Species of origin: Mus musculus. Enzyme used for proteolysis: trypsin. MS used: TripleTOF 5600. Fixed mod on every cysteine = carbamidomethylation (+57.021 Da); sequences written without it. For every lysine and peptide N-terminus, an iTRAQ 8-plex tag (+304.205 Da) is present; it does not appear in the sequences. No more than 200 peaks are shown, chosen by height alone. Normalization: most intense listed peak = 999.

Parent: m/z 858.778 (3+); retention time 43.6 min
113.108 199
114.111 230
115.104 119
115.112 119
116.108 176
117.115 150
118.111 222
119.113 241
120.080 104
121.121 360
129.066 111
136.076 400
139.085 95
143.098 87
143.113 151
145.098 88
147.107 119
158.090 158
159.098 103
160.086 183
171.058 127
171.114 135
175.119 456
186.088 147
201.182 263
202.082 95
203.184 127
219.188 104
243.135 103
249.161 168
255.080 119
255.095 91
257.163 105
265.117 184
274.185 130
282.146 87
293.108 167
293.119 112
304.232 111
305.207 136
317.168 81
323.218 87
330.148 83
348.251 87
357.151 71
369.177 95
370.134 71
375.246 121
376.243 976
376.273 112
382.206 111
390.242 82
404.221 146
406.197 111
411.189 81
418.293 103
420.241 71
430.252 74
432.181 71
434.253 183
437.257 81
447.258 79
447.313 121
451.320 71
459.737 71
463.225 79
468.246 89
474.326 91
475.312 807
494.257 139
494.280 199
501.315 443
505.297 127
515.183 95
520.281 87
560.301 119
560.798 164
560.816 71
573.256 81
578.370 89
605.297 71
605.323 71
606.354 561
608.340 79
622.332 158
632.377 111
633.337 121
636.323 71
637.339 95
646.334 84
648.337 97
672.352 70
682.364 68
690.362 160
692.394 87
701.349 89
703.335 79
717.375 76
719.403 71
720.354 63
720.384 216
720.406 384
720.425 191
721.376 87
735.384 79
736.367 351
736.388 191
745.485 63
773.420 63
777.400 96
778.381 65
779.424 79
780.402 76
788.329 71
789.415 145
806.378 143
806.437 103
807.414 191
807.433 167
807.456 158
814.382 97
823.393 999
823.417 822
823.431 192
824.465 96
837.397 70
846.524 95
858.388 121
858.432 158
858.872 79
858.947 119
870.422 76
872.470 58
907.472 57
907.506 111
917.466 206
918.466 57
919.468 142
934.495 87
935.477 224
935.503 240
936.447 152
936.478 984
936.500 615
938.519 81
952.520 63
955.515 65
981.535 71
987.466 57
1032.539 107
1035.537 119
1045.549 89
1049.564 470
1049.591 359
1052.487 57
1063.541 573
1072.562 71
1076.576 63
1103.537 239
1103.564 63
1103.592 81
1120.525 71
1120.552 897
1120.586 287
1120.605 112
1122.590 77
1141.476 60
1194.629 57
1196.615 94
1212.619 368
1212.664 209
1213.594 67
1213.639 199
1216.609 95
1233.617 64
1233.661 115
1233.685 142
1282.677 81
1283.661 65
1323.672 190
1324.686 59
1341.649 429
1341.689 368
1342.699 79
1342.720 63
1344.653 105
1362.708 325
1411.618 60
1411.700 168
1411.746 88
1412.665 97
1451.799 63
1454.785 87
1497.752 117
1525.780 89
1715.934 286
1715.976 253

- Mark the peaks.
  175.119 is y1 +R | 274.185 is y2 +V | 437.257 is y3 +Y | 494.280 is y4 +G | 622.332 is y5 +Q | 736.367 is y6 +N | 823.417 is y7 +S | 936.500 is y8 +L | 1049.564 is y9 +I | 1212.619 is y10 +Y | 1341.689 is y11 +E | 1454.785 is y12 +I | 376.243 is b1 +A | 475.312 is b2 +V | 606.354 is b3 +M | 720.406 is b4 +N | 807.433 is b5 +S | 935.503 is b6 +Q | 1063.541 is b7 +Q | 1120.586 is b8 +G | 1233.661 is b9 +I | 1362.708 is b10 +E | 1525.780 is b11 +Y | 158.090 is y1-NH3 | 257.163 is y2-NH3 | 605.297 is y5-NH3 | 806.378 is y7-NH3 | 919.468 is y8-NH3 | 459.737 is y8-H2O 2+ | 1032.539 is y9-NH3 | 1194.629 is y10-H2O | 1323.672 is y11-H2O | 789.415 is b5-H2O | 917.466 is b6-H2O | 1045.549 is b7-H2O | 1103.537 is b8-NH3 | 1216.609 is b9-NH3 | 348.251 is a1 | 578.370 is a3 | 171.114 is internal GI | 186.088 is internal QG | 202.082 is internal NS | 243.135 is internal IE | 390.242 is internal YIL | 406.197 is internal IEY | 136.076 is imm Y | 113.108 is reporter | 114.111 is reporter | 115.104 is reporter | 115.112 is reporter | 116.108 is reporter | 117.115 is reporter | 118.111 is reporter | 119.113 is reporter | 121.121 is reporter | 918.466 is b6-H2O 13C | 1324.686 is y11-H2O 13C | 1342.699 is y11 13C

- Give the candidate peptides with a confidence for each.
  AVMNSQQGIEYILSNQGYVR
Assignment confidence: 99%